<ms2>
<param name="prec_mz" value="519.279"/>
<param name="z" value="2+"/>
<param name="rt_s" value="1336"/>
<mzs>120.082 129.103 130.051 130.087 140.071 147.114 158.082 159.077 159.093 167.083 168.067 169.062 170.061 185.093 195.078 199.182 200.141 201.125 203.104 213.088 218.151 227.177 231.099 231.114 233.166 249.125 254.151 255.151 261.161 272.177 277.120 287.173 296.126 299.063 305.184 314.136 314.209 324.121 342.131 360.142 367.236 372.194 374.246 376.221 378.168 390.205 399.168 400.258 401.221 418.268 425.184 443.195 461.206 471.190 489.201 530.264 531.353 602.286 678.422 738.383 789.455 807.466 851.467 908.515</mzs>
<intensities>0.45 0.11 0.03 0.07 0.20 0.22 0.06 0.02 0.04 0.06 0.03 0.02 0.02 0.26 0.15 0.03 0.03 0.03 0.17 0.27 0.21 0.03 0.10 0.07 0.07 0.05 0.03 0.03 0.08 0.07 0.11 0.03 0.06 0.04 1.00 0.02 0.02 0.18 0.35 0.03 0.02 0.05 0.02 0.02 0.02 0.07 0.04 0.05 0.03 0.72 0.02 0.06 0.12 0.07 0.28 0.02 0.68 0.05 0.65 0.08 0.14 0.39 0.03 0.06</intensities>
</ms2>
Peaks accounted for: {"y1 +K": 147.114, "y2 +A": 218.151, "y3 +S": 305.184, "y4 +I": 418.268, "y5 +L": 531.353, "y6 +F": 678.422, "y7 +E": 807.466, "y8 +T": 908.515, "b2 +ET": 231.099, "b3 +E": 360.142, "y1-H2O": 129.103, "y1-NH3": 130.087, "y2-H2O": 200.141, "y2-NH3": 201.125, "y3-H2O": 287.173, "y4-H2O": 400.258, "y7-H2O": 789.455, "b2-H2O": 213.088, "b3-H2O": 342.131, "b4-H2O": 489.201, "b5-H2O": 602.286, "a2": 203.104, "int(SA)": 159.077, "int(LI-CO)": 199.182, "int(LI)": 227.177, "int(FL-CO)": 233.166, "int(EF-CO)": 249.125, "int(FL)": 261.161, "int(EF)": 277.120, "int(LIS)": 314.209, "int(EFL-H2O)": 372.194, "int(FLI)": 374.246, "int(TEF)": 378.168, "int(EFL)": 390.205, "imm F": 120.082}
Sequences that fit:
1) ETEFLISAK, probability 99%
Modifications: none; Theoretical neutral mass: 1036.5441 Da; Backbone bonds with an ion: 8 of 8; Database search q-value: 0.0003; Measured neutral mass: 1036.543 Da; Order not shown by the fragments: none

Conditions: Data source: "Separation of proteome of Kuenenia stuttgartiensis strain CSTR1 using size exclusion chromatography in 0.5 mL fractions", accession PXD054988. Biological source: Candidatus Kuenenia stuttgartensis. Conditions of this sample: run type: fraction series; strain: CSTR1; material: cell extract; extract: size exclusion fraction F3 (0.5 mL); fraction: F3. Cleaved with trypsin. Acquisition: HCD on Orbitrap Fusion.